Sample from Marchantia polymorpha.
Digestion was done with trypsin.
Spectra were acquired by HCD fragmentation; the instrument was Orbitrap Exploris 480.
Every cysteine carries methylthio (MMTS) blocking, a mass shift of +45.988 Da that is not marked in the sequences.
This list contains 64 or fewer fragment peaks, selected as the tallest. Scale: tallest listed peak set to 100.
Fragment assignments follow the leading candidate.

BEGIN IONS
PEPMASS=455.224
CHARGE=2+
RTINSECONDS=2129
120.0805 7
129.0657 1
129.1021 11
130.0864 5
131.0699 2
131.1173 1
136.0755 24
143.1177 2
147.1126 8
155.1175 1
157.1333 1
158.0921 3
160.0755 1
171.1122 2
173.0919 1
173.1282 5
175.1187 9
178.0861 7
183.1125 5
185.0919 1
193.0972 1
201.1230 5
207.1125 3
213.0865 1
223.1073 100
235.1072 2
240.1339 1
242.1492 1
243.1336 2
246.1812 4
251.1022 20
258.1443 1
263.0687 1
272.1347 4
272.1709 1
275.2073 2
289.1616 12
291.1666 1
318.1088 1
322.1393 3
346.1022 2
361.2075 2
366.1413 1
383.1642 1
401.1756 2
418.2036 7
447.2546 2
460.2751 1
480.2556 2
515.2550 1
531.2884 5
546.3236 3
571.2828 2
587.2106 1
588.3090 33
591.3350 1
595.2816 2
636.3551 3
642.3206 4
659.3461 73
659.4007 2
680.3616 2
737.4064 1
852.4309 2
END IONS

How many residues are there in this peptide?
Residues: 8.

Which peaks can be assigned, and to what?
{"129.0657": "internal-AG", "136.0755": "Y immonium", "143.1177": "internal-GL-CO", "158.0921": "y1-NH3", "171.1122": "internal-GL", "175.1187": "y1", "207.1125": "internal-YA-CO", "223.1073": "a2", "235.1072": "internal-YA", "242.1492": "internal-AGL", "243.1336": "internal-LE", "251.1022": "b2", "272.1347": "y2-NH3", "289.1616": "y2", "322.1393": "b3", "401.1756": "y3-NH3", "418.2036": "y3", "531.2884": "y4", "571.2828": "y5-NH3", "588.3090": "y5", "642.3206": "y6-NH3", "659.3461": "y6"}

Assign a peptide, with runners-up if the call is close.
  SYAGLENR, probability 99%

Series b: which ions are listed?
b2 and b3.

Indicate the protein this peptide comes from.
Sugar phosphate transporter domain-containing protein (AXG93_698s1230, A0A176VER3), residues 39 to 46; the same sequence is also encoded elsewhere (other genes: 1).

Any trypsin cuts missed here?
None present.

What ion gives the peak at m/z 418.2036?
m/z 418.2036 is assigned as y3, that is, the last 3 residues (ENR), charge 1+.